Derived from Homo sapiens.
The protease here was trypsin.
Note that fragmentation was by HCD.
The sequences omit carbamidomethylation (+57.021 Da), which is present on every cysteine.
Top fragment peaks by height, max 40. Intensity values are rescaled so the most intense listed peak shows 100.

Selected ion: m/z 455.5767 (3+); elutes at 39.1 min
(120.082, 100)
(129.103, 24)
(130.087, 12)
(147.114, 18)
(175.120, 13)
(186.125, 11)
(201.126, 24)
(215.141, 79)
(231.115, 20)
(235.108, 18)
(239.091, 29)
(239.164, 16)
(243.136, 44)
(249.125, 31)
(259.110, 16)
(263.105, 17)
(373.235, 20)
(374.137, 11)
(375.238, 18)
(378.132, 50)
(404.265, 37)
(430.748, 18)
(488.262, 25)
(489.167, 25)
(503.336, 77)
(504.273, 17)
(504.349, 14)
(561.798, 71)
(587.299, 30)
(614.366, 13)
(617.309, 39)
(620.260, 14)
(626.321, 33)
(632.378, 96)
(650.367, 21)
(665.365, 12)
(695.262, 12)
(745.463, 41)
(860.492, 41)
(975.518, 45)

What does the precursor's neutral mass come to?
Taking the proton mass 1.00728 off the m/z and then multiplying by 3 gives 1363.708 Da.

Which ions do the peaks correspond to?
147.114 y1 +K
404.265 y3 +TR
503.336 y4 +V
632.378 y5 +E
745.463 y6 +L
373.235 y6(2+)
860.492 y7 +D
430.748 y7(2+)
975.518 y8 +D
488.262 y8(2+)
561.798 y9(2+) +F
626.321 y10(2+) +E
243.136 b2 +IE
620.260 b5 +FDD
129.103 y1-H2O
130.087 y1-NH3
614.366 y5-H2O
617.309 y10-H2O(2+)
215.141 a2
201.126 int VT
235.108 int FD-CO
263.105 int FD
378.132 int FDD
120.082 immonium F

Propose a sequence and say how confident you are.
1. IEFDDLEVTRK (99%)